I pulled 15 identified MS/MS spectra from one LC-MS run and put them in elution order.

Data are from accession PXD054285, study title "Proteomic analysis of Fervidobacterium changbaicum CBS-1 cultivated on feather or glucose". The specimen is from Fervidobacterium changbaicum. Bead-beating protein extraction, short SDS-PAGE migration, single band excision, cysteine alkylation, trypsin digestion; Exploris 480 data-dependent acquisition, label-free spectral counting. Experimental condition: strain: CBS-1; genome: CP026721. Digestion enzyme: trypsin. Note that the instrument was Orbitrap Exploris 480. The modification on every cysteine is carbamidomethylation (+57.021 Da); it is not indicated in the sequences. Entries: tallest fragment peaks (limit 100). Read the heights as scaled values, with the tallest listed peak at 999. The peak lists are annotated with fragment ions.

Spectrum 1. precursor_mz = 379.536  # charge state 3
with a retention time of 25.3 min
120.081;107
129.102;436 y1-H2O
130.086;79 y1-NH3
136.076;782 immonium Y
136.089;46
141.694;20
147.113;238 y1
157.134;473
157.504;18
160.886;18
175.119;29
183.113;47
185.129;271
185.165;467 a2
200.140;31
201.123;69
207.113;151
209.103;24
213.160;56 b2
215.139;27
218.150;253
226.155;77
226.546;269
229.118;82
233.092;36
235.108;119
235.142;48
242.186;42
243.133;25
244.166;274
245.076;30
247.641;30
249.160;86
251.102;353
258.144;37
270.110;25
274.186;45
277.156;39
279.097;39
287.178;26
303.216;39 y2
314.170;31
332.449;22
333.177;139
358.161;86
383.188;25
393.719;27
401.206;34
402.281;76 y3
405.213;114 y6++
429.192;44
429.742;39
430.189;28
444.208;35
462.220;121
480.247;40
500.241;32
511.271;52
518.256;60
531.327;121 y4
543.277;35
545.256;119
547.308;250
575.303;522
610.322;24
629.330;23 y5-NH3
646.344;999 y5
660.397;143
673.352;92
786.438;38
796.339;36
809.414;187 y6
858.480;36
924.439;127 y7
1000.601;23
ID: VIDYDEVRK
Conf.: confident
Runners-up: n/a
Cleavages seen: 7 of 8 | Protein match: Serine hydroxymethyltransferase (glyA, A0ABX5QPU7) | Order not shown by the fragments: V1-I2

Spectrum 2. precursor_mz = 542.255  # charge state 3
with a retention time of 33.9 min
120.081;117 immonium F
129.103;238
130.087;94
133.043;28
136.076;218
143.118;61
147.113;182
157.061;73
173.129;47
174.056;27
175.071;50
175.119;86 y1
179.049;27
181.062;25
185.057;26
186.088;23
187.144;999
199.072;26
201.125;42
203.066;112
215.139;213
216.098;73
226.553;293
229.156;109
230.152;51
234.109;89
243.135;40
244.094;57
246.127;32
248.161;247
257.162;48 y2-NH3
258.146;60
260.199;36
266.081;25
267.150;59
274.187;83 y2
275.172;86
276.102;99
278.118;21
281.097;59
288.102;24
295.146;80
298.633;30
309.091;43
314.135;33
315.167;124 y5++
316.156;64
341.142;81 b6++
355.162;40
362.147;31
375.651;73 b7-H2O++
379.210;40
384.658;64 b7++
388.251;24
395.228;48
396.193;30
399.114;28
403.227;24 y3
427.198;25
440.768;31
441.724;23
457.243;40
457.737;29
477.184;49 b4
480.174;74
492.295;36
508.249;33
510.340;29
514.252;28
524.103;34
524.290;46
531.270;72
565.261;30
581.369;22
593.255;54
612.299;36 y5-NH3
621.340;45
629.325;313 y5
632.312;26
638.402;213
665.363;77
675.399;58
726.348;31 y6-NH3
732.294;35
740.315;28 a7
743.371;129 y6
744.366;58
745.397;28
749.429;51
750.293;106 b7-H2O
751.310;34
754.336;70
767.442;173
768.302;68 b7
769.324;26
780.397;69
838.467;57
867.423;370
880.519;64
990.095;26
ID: HSHDFGSINPEEVR via the M+1 peak
Conf.: confident
Runners-up: n/a
Cleavages seen: 8 of 13 | Protein match: Galactose-1-phosphate uridylyltransferase (galT, A0ABX5QPN1) | Order not shown by the fragments: H1-D4, F5-G6, P10-E11

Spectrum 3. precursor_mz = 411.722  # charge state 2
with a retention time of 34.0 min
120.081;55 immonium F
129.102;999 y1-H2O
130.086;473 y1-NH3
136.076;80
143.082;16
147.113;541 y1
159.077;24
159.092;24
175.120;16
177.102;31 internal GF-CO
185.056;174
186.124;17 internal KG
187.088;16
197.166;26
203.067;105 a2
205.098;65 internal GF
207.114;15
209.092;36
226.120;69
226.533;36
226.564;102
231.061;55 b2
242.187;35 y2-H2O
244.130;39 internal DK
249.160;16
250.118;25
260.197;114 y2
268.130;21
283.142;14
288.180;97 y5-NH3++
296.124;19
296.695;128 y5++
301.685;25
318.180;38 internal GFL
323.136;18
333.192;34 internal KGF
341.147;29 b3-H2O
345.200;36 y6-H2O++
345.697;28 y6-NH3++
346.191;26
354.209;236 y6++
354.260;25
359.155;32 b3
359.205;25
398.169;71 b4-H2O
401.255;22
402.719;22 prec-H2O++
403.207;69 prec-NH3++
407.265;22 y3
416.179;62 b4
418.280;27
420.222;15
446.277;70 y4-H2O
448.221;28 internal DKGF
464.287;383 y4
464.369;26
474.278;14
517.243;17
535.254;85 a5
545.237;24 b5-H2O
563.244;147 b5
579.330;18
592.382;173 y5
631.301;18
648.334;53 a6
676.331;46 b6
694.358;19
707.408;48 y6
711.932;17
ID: DDKGFLK
Conf.: confident
Runners-up: n/a
Cleavages seen: 6 of 6 | Protein match: M42 family peptidase (CBS1_07220, A0AAE5XCM4) | Order not shown by the fragments: none

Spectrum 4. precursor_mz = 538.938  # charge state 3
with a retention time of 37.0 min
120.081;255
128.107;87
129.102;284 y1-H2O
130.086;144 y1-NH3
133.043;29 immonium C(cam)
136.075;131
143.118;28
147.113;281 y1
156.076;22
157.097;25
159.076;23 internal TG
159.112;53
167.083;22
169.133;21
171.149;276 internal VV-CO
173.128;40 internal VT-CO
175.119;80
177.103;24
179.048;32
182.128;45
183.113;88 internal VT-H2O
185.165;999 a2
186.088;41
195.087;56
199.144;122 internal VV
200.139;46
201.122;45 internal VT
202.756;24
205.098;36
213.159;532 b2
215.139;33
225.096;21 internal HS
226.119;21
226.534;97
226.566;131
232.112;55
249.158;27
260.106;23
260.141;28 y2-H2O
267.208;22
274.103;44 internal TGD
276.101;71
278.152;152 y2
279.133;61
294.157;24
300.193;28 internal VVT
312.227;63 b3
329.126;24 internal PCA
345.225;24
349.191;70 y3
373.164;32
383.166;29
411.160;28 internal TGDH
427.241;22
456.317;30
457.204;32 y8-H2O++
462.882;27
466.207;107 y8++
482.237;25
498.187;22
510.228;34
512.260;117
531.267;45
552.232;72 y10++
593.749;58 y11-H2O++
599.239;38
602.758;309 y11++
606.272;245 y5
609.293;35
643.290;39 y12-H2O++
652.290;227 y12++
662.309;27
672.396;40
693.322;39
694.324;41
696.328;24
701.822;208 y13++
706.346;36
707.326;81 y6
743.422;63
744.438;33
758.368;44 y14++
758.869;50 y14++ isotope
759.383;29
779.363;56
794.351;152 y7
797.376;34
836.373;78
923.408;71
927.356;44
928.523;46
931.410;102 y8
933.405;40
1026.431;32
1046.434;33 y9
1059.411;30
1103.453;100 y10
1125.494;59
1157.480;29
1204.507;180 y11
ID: VLVVTGDHSTPCAMK
Conf.: confident
Runners-up: n/a
Cleavages seen: 13 of 14 | Protein match: Probable 2,3-bisphosphoglycerate-independent phosphoglycerate mutase (apgM, A0ABX5QQ66) | Order not shown by the fragments: P11-C12

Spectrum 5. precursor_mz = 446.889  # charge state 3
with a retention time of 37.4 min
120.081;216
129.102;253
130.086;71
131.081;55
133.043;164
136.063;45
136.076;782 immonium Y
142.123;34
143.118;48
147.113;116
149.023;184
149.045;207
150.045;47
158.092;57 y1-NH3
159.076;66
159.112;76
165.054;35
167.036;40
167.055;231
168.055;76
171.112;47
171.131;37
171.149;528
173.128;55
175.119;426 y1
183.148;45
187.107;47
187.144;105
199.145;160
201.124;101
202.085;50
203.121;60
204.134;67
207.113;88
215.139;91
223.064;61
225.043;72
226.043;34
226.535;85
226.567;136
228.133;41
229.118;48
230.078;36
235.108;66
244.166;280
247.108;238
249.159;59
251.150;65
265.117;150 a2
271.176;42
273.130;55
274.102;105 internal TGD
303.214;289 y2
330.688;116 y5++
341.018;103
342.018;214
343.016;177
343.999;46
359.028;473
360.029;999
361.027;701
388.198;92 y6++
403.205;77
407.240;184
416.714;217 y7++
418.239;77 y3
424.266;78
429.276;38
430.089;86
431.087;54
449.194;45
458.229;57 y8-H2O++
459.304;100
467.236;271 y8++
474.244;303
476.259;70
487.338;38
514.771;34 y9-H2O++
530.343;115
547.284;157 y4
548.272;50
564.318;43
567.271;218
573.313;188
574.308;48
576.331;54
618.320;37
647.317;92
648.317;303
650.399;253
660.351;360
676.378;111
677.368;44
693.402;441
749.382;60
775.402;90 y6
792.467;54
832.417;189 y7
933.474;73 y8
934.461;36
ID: EYLTGDLEDKR
Conf.: confident
Runners-up: n/a
Cleavages seen: 8 of 10 | Protein match: Peptide ABC transporter ATP-binding protein (CBS1_10015, A0ABX5QU85) | Order not shown by the fragments: E1-L3

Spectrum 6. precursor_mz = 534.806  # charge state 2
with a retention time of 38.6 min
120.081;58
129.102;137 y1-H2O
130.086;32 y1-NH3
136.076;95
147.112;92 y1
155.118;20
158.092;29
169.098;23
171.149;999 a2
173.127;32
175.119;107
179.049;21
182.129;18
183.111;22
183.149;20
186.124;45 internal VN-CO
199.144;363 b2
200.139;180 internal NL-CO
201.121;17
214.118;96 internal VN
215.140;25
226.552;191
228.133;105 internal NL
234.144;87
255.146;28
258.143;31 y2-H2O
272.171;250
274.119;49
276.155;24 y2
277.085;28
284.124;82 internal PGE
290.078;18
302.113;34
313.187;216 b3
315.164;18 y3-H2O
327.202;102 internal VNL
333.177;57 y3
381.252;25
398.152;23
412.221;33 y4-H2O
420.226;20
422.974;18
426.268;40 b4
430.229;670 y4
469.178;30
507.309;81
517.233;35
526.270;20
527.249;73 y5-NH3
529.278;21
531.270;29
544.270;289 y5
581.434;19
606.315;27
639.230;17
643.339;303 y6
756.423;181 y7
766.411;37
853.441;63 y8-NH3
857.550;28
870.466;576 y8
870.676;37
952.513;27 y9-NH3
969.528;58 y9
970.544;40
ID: VVNLVNPGEK
Conf.: confident
Runners-up: n/a
Cleavages seen: 9 of 9 | Protein match: Alanine--glyoxylate aminotransferase family protein (CBS1_01050, A0ABX5QQ07) | Order not shown by the fragments: none

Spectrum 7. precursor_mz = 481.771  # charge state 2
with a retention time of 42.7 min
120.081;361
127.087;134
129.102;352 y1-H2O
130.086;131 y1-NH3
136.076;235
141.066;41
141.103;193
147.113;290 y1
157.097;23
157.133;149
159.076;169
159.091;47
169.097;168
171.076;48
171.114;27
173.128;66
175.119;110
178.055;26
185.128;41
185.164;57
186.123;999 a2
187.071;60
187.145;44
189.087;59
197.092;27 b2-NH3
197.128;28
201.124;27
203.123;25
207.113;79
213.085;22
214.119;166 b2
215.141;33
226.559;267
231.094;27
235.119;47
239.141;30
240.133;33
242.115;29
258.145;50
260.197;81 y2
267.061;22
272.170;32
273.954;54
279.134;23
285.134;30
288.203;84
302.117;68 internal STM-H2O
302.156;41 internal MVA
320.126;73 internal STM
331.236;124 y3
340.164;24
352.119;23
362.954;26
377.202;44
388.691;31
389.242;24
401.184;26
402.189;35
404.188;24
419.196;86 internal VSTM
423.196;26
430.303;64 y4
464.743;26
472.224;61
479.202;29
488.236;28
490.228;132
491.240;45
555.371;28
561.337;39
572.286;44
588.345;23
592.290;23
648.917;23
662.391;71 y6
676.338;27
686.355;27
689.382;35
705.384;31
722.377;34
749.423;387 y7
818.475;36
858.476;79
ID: NVSTMVAIK
Conf.: confident
Runners-up: n/a
Cleavages seen: 6 of 8 | Protein match: Ion-translocating oxidoreductase complex subunit C (rnfC, A0ABX5QUL3) | Order not shown by the fragments: N1-V2, T4-M5

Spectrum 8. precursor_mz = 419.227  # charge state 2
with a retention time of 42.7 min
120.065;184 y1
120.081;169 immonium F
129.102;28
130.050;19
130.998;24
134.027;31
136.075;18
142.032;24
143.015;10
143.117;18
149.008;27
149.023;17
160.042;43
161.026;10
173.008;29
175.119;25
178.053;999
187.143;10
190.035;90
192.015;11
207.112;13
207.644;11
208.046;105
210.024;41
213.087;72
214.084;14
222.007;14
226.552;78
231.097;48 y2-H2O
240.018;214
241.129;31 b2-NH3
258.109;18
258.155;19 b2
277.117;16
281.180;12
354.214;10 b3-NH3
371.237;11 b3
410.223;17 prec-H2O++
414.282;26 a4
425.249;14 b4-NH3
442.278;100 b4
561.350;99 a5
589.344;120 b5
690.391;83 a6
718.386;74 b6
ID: TRLAFET
Conf.: fairly confident
Runners-up: n/a
Cleavages seen: 5 of 6 | Protein match: Ornithine carbamoyltransferase (argF, A0ABX5QQI8) | Order not shown by the fragments: T1-R2

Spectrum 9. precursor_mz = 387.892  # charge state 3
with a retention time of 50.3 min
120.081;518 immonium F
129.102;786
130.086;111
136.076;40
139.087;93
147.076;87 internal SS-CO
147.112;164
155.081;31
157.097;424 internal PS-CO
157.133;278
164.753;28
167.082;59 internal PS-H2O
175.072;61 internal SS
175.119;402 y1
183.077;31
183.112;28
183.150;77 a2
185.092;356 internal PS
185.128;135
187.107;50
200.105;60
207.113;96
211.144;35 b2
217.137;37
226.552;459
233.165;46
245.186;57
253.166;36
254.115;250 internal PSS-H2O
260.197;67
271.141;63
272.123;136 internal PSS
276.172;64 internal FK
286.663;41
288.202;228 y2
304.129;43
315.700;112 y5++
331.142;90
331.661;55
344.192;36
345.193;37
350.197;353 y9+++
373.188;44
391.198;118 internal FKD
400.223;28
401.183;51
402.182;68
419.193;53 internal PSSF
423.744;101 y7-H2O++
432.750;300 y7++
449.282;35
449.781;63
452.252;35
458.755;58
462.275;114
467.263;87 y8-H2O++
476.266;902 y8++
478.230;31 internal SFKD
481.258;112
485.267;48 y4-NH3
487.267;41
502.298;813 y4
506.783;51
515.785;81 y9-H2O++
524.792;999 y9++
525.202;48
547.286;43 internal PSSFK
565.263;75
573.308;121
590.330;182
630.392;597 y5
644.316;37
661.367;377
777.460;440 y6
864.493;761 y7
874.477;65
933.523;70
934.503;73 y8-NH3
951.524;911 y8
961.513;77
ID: IPSSFKDVIR
Conf.: confident
Runners-up: n/a
Cleavages seen: 8 of 9 | Protein match: Peptide ABC transporter substrate-binding protein (CBS1_06675, A0ABX5QSF3) | Order not shown by the fragments: D7-V8

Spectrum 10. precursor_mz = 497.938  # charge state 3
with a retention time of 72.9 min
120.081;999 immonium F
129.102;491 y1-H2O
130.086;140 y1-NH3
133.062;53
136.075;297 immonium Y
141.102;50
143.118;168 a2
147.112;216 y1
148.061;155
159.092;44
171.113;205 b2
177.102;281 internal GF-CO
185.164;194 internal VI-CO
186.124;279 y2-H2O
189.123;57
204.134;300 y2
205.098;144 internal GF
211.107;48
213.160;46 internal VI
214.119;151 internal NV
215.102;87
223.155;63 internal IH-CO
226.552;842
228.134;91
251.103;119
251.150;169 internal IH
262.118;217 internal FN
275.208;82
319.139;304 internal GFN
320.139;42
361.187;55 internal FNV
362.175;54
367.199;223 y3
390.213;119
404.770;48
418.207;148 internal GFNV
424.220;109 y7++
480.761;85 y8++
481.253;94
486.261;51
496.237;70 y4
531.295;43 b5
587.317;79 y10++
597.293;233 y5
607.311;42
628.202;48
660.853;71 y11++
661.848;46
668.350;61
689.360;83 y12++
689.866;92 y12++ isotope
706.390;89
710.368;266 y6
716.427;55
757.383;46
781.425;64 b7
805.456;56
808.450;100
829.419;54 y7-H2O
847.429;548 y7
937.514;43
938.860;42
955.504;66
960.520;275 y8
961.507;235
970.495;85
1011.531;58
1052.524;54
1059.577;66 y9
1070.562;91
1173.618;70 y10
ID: LGFNVIHLTEYGK via the M+1 peak
Conf.: confident
Runners-up: n/a
Cleavages seen: 12 of 12 | Protein match: HAD family phosphatase (CBS1_08855, A0ABX5QUK2) | Order not shown by the fragments: none

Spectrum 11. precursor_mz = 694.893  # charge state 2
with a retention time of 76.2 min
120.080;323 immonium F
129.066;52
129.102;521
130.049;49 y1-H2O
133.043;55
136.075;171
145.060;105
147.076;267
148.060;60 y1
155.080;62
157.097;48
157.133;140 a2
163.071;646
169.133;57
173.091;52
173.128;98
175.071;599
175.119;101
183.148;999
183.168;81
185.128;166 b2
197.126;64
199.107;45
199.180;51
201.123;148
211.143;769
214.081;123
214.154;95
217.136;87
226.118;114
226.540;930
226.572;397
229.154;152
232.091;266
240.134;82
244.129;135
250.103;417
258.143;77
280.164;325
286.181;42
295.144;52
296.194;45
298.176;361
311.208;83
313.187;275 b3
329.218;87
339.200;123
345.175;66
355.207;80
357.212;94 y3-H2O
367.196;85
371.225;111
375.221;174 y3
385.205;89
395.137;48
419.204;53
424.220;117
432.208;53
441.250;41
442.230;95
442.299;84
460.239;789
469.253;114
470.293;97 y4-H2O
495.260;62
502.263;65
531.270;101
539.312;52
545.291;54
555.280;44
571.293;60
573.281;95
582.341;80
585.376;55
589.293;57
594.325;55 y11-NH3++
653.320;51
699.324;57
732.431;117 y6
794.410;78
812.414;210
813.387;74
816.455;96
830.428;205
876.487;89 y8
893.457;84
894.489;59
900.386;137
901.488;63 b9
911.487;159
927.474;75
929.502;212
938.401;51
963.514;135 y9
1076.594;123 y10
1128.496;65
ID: LAQLSGSPFLKVE
Conf.: fairly confident
Runners-up: n/a
Cleavages seen: 8 of 12 | Protein match: ATP-dependent protease ATPase subunit HslU (hslU, A0ABX5QTI0) | Order not shown by the fragments: L1-A2, G6-S7, P8-F9, K11-V12

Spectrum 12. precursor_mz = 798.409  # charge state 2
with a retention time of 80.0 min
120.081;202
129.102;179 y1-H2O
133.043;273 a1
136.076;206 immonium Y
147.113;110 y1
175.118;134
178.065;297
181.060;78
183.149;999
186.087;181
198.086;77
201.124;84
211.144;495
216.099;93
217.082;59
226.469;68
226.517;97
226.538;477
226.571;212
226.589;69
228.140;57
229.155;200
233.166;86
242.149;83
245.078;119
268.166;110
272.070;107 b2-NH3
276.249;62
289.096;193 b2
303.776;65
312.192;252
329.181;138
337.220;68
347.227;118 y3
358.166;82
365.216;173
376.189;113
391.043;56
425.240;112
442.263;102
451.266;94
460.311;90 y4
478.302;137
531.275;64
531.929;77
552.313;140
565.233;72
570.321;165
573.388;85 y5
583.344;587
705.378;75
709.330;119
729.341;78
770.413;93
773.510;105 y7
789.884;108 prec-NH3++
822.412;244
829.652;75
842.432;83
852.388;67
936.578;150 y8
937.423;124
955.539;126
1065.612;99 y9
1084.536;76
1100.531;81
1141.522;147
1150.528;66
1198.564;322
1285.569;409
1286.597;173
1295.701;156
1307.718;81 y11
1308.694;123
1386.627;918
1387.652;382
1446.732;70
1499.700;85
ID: CQNQEYSLLLSIK
Conf.: fairly confident
Runners-up: n/a
Cleavages seen: 8 of 12 | Protein match: Keratin, type I cytoskeletal 9 (KRT9, P35527) | Order not shown by the fragments: C1-Q2, N3-Q4, S7-L8, S11-I12

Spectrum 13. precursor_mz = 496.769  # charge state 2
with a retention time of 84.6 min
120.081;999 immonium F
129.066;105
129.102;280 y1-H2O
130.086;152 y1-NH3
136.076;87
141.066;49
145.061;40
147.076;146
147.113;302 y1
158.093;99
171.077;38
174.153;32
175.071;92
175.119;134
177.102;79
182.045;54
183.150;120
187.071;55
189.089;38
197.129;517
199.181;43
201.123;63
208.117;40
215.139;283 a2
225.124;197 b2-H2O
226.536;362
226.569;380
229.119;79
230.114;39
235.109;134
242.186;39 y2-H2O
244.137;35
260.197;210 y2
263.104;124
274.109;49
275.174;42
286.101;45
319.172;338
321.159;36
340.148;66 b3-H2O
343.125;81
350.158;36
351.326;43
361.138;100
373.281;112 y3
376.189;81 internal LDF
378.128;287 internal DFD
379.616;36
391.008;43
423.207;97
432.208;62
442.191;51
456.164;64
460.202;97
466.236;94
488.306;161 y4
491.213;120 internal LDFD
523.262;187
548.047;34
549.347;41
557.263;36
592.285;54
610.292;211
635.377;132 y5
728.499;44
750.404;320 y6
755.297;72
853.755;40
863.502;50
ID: ELDFDLLK
Conf.: confident
Runners-up: n/a
Cleavages seen: 6 of 7 | Protein match: Phosphoribosylformylglycinamidine cyclo-ligase (CBS1_07400, A0ABX5QSU0) | Order not shown by the fragments: E1-L2

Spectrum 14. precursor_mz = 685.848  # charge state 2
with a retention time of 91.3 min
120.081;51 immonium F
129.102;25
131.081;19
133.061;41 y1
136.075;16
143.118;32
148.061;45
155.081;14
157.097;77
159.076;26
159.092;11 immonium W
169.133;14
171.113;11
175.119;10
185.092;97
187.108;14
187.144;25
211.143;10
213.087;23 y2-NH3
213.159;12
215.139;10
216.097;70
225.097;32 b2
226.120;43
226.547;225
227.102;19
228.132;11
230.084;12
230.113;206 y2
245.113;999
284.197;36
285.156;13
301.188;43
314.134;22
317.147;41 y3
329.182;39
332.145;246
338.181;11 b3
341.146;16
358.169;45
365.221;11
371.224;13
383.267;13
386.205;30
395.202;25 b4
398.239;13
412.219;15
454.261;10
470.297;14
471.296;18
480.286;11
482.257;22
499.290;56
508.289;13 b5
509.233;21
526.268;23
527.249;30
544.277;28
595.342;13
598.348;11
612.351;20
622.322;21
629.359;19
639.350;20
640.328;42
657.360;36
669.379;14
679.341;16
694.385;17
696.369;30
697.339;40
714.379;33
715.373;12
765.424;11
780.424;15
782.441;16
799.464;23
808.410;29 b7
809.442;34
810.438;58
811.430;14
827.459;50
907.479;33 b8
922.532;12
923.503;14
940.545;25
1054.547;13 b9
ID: SHIGIWNVFSPN
Conf.: fairly confident
Runners-up: n/a
Cleavages seen: 9 of 11 | Protein match: LysM peptidoglycan-binding domain-containing protein (CBS1_02480, A0ABX5QQW4) | Order not shown by the fragments: S1-H2, W6-N7

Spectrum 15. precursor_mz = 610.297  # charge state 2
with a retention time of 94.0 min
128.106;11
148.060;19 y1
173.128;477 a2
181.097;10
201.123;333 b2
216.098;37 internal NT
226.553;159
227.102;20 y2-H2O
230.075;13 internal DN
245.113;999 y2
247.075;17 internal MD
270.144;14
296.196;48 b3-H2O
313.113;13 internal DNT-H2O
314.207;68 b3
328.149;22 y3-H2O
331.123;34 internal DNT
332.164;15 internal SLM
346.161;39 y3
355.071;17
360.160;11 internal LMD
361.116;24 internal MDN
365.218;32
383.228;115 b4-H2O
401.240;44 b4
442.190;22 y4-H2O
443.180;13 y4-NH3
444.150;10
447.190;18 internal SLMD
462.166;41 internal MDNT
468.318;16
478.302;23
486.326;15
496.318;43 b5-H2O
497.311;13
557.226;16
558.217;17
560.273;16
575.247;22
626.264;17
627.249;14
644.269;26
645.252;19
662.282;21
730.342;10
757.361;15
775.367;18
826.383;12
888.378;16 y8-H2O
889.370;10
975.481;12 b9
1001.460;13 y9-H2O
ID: SILSLMDNTPE
Conf.: confident
Runners-up: n/a
Cleavages seen: 6 of 10 | Protein match: Ornithine carbamoyltransferase (argF, A0ABX5QQI8) | Order not shown by the fragments: S1-I2, L5-N8